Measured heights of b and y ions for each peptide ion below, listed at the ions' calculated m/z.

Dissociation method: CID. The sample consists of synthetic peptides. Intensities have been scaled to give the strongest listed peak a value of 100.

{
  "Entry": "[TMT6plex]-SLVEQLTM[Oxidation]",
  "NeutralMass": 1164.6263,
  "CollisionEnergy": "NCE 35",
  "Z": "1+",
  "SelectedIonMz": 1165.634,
  "mass_to_charge": [430.29, 529.35, 658.40, 786.46, 849.44, 899.54, 1000.59],
  "int": [7, 18, 36, 61, 3, 100, 76],
  "label": ["b2", "b3", "b4", "b5", "y7", "b6", "b7"]
}

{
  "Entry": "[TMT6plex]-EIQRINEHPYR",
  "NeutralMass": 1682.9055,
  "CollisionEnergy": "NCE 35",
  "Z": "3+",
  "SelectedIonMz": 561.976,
  "mass_to_charge": [175.12, 286.65, 338.18, 359.21, 378.73, 408.19, 435.24, 464.74, 472.30, 492.30, 542.79, 556.82, 572.29, 600.36, 606.82, 625.35, 663.36, 673.87, 701.34, 755.40, 756.46, 815.38, 869.54, 928.46, 983.58, 1112.63, 1249.69],
  "int": [18, 2, 4, 15, 17, 4, 29, 5, 17, 24, 75, 11, 45, 10, 3, 100, 29, 27, 6, 95, 25, 11, 2, 10, 1, 5, 3],
  "label": ["y1", "y4++", "y2", "b1", "b4++", "y6++", "y3", "y7++", "b2", "b6++", "y8++", "b7++", "y4", "b3", "y9++", "b8++", "y10++", "b9++", "y5", "b10++", "b4", "y6", "b5", "y7", "b6", "b7", "b8"]
}

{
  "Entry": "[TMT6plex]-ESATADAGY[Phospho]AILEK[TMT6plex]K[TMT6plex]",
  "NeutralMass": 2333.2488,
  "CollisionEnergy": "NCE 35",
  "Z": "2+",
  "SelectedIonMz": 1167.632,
  "mass_to_charge": [359.21, 376.28, 446.24, 517.28, 618.33, 689.37, 701.91, 730.42, 733.53, 765.94, 804.39, 823.45, 862.58, 875.43, 909.49, 932.45, 945.01, 975.66, 980.00, 988.53, 1088.74, 1159.78, 1175.48, 1246.52, 1359.60, 1402.81, 1459.83, 1472.69, 1530.87, 1601.73, 1645.90, 1716.93, 1817.98, 1889.02, 1958.99, 1976.05],
  "int": [8, 19, 10, 8, 8, 15, 3, 3, 36, 7, 100, 7, 19, 16, 8, 13, 5, 31, 20, 13, 53, 3, 3, 4, 12, 6, 9, 10, 77, 16, 8, 5, 9, 2, 6, 3],
  "label": ["b1", "y1", "b2", "b3", "b4", "b5", "y7++", "y8++", "y2", "y9++", "b6", "y10++", "y3", "b7", "y12++", "b8", "y13++", "y4", "b14++", "y14++", "y5", "y6", "b9", "b10", "b11", "y7", "y8", "b12", "y9", "b13", "y10", "y11", "y12", "y13", "b14", "y14"]
}

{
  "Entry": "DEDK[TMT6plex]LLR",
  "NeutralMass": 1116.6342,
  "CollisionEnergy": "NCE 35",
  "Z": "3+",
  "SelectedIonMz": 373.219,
  "mass_to_charge": [175.12, 201.15, 245.08, 288.20, 359.18, 360.10, 379.78, 401.29, 415.73, 437.29, 472.27, 501.81, 717.36],
  "int": [16, 3, 27, 23, 45, 23, 20, 35, 16, 100, 10, 4, 2],
  "label": ["y1", "y3++", "b2", "y2", "b4++", "b3", "y4++", "y3", "b5++", "y5++", "b6++", "y6++", "b4"]
}

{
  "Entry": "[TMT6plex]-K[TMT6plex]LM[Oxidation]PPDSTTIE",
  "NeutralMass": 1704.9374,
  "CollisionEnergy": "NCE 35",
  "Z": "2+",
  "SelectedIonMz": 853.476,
  "mass_to_charge": [578.84, 587.43, 622.36, 665.30, 672.88, 700.51, 723.41, 762.35, 779.95, 859.40, 944.60, 1006.44, 1119.52, 1156.68, 1243.71, 1344.76, 1445.81],
  "int": [100, 10, 10, 1, 20, 17, 51, 4, 81, 14, 1, 2, 1, 5, 2, 3, 1],
  "label": ["b6++", "b1", "b7++", "y6", "b8++", "b2", "b9++", "y7", "b10++", "y8", "b4", "y9", "y10", "b6", "b7", "b8", "b9"]
}

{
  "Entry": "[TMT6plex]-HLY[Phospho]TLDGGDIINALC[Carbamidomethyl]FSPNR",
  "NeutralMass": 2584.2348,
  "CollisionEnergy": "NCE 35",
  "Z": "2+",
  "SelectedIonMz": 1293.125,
  "mass_to_charge": [367.23, 386.21, 473.25, 480.31, 620.32, 723.34, 780.35, 824.39, 824.89, 846.91, 893.43, 903.46, 937.47, 964.47, 1052.50, 1053.47, 1078.51, 1100.52, 1109.52, 1110.01, 1149.05, 1166.54, 1191.59, 1206.07, 1281.57, 1304.68, 1394.66, 1419.70, 1476.73, 1507.74, 1533.75, 1621.78, 1648.77, 1692.82, 1761.86, 1805.90, 1862.91],
  "int": [2, 3, 37, 7, 3, 8, 15, 3, 2, 3, 11, 2, 6, 13, 100, 59, 22, 2, 6, 4, 3, 4, 13, 5, 12, 29, 6, 4, 4, 10, 73, 5, 9, 5, 2, 7, 3],
  "label": ["b1", "y3", "y4", "b2", "y5", "b3", "y6", "b4", "y15++", "b13++", "y7", "b14++", "b5", "y8", "b6", "y18++", "y9", "b17++", "b7", "y19++", "b18++", "b8", "y10", "b19++", "b9", "y11", "b10", "y12", "y13", "b11", "y14", "b12", "y15", "b13", "y16", "b14", "y17"]
}

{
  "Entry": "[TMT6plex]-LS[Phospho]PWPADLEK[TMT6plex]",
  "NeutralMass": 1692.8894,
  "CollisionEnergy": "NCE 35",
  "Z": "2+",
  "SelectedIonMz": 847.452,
  "mass_to_charge": [343.25, 376.28, 505.32, 510.25, 592.83, 607.31, 618.40, 676.33, 733.43, 793.38, 804.47, 901.52, 961.47, 1076.50, 1087.60, 1184.65, 1189.59, 1318.63, 1351.65],
  "int": [8, 24, 6, 14, 2, 1, 44, 3, 9, 24, 12, 34, 3, 24, 4, 100, 2, 10, 3],
  "label": ["b1", "y1", "y2", "b2", "y8++", "b3", "y3", "y9++", "y4", "b4", "y5", "y6", "b6", "b7", "y7", "y8", "b8", "b9", "y9"]
}

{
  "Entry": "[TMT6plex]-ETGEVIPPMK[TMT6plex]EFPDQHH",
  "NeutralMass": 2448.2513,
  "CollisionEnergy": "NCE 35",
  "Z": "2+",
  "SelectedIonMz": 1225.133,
  "mass_to_charge": [359.21, 421.19, 460.26, 517.28, 633.27, 646.32, 745.39, 780.34, 796.40, 835.47, 858.48, 909.38, 955.53, 1015.04, 1046.03, 1079.07, 1147.60, 1183.62, 1266.64, 1397.68, 1494.74, 1540.88, 1591.79, 1669.92, 1704.87, 1803.94, 1816.99],
  "int": [2, 2, 2, 5, 4, 41, 63, 4, 4, 2, 94, 7, 2, 26, 3, 8, 47, 2, 4, 4, 6, 3, 100, 6, 7, 2, 6],
  "label": ["b1", "y3", "b2", "b3", "y5", "b4", "b5", "y6", "y11++", "b11++", "b6", "y7", "b7", "b14++", "y16++", "b15++", "b16++", "b9", "y8", "y9", "y10", "b10", "y11", "b11", "y12", "y13", "b12"]
}

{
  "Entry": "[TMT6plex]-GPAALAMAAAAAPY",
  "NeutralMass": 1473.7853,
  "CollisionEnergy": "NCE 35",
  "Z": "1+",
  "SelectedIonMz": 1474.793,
  "mass_to_charge": [455.28, 526.32, 639.40, 710.44, 841.48, 912.52, 983.55, 1054.59, 1125.63, 1196.67, 1293.72],
  "int": [2, 6, 11, 18, 23, 35, 50, 64, 81, 100, 3],
  "label": ["b3", "b4", "b5", "b6", "b7", "b8", "b9", "b10", "b11", "b12", "b13"]
}

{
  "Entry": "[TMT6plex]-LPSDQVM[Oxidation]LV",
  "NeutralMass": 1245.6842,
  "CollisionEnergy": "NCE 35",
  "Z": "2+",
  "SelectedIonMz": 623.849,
  "mass_to_charge": [231.17, 343.25, 378.21, 477.27, 527.34, 605.33, 720.36, 770.42, 869.49, 904.44, 1016.53],
  "int": [25, 65, 35, 10, 15, 20, 5, 20, 60, 55, 100],
  "label": ["y2", "b1", "y3", "y4", "b3", "y5", "y6", "b5", "b6", "y8", "b7"]
}

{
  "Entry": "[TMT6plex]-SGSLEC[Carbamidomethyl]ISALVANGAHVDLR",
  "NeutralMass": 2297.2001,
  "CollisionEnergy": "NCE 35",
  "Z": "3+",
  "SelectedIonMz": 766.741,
  "mass_to_charge": [288.20, 403.23, 441.23, 461.26, 476.75, 502.30, 526.29, 574.34, 582.83, 618.35, 639.36, 661.86, 703.38, 710.39, 863.41, 881.46, 898.96, 948.50, 952.50, 976.50, 1006.01, 1051.56, 1062.55, 1063.53, 1134.57, 1164.65, 1235.69, 1247.65, 1322.72, 1346.72, 1659.86],
  "int": [26, 3, 1, 1, 2, 4, 2, 3, 2, 1, 7, 2, 8, 4, 9, 15, 5, 9, 25, 5, 100, 12, 5, 3, 8, 3, 1, 5, 2, 3, 1],
  "label": ["y2", "y3", "y8++", "b3", "y9++", "y4", "y10++", "b4", "y11++", "y12++", "y5", "y13++", "b5", "y6", "b6", "y8", "b16++", "b17++", "y9", "b7", "b18++", "y10", "b19++", "b8", "b9", "y11", "y12", "b10", "y13", "b11", "b15"]
}

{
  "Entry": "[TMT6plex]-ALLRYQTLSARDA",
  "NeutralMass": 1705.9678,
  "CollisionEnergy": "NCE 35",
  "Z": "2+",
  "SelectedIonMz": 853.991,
  "mass_to_charge": [301.21, 414.29, 487.80, 519.25, 527.38, 538.33, 594.87, 632.34, 638.38, 673.90, 683.48, 703.89, 733.38, 751.95, 809.47, 846.54, 974.60, 1024.51, 1188.73, 1275.76, 1346.80],
  "int": [2, 3, 1, 2, 2, 1, 2, 1, 2, 4, 3, 2, 2, 22, 100, 2, 1, 4, 2, 1, 2],
  "label": ["b1", "b2", "b6++", "y5", "b3", "b7++", "b8++", "y6", "b9++", "b10++", "b4", "y12++", "y7", "b11++", "b12++", "b5", "b6", "y9", "b8", "b9", "b10"]
}